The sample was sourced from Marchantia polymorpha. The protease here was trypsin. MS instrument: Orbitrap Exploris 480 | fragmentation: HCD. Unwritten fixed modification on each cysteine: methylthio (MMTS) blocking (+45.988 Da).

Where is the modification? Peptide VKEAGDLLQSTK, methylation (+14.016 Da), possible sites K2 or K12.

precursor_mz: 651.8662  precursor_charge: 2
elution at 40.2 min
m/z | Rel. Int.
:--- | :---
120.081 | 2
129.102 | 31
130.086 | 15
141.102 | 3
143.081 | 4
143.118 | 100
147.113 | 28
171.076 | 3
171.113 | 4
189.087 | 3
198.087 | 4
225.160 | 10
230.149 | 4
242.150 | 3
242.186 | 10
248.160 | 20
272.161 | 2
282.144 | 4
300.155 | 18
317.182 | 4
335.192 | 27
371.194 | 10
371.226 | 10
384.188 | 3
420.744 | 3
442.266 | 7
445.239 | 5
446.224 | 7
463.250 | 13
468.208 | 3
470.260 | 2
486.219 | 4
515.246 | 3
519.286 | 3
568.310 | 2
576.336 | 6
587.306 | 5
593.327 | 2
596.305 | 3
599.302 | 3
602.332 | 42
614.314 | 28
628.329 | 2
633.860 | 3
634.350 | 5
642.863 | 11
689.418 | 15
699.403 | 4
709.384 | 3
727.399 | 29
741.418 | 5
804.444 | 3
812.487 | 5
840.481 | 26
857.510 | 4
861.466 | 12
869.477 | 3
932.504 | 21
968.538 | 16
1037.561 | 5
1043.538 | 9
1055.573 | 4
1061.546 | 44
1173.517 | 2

Result: site K2, VK[Methyl]EAGDLLQSTK. The evidence from b6 at 614.314, b7 at 727.399 and y10 at 1061.546 fits K2 and not K12.

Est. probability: 90%
Assigned peaks: 129.102 is y1-H2O, 130.086 is y1-NH3, 147.113 is y1, 171.076 is int ST-H2O, 189.087 is int ST, 225.160 is b2-NH3, 230.149 is y2-H2O, 242.150 is int LQ, 242.186 is b2, 248.160 is y2, 272.161 is int K[Methyl]E, 317.182 is y3-H2O, 335.192 is y3, 371.226 is b3, 420.744 is b8²⁺, 442.266 is b4, 445.239 is y4-H2O, 446.224 is y4-NH3, 463.250 is y4, 470.260 is int DLLQ, 519.286 is b10-H2O²⁺, 576.336 is y5, 593.327 is y11-H2O²⁺, 596.305 is b6-H2O, 602.332 is y11²⁺, 614.314 is b6, 642.863 is precursor-H2O²⁺, 689.418 is y6, 699.403 is a7, 709.384 is b7-H2O, 727.399 is b7, 804.444 is y7, 812.487 is a8, 840.481 is b8, 861.466 is y8, 932.504 is y9, 968.538 is b9, 1037.561 is b10-H2O, 1043.538 is y10-H2O, 1055.573 is b10, 1061.546 is y10